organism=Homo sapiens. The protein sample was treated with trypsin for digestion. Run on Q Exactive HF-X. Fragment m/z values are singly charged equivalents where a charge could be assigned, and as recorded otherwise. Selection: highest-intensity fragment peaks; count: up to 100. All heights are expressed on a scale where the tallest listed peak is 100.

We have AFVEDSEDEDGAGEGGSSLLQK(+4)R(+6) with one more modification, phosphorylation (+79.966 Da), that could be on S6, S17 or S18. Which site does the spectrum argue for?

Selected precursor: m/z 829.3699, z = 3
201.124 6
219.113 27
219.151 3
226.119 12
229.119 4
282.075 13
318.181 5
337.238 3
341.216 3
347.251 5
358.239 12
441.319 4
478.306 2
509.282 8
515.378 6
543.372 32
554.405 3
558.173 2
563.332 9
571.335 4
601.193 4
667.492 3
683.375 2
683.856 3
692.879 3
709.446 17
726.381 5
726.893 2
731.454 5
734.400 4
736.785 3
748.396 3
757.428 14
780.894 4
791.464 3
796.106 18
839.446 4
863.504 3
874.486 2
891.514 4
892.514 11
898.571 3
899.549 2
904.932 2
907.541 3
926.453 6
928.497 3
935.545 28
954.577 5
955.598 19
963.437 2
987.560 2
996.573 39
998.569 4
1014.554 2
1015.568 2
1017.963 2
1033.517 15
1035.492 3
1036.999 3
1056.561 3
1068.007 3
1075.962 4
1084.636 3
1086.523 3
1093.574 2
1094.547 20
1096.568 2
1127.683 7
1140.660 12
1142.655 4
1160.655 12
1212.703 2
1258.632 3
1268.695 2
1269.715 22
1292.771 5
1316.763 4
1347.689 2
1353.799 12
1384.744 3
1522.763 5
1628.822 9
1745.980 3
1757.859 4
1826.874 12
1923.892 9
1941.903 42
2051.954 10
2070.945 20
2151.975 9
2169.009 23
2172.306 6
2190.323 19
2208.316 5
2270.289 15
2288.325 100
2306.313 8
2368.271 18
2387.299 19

The evidence from y9 at 955.598, y13 at 1269.715 and y16 at 1628.822 fits S6 and not S17. Take y9 at 955.598, y13 at 1269.715 and y16 at 1628.822: this evidence fits S6 and not S18. The modification is placed on S6, which gives AFVEDS(ph)EDEDGAGEGGSSLLQK(+4)R(+6).

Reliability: very strong
Annotation: [(219.113, "b2"), (318.181, "b3"), (441.319, "y3"), (478.306, "y9^2"), (554.405, "y4"), (571.335, "y11^2"), (667.492, "y5"), (692.879, "y14^2"), (748.396, "y15-18^2"), (898.571, "y8"), (955.598, "y9"), (1075.962, "y20-18^2"), (1084.636, "y10"), (1212.703, "y12"), (1269.715, "y13"), (1384.744, "y14"), (1628.822, "y16"), (1757.859, "y17"), (1826.874, "y18-98"), (1941.903, "y19-98"), (2070.945, "y20-98")]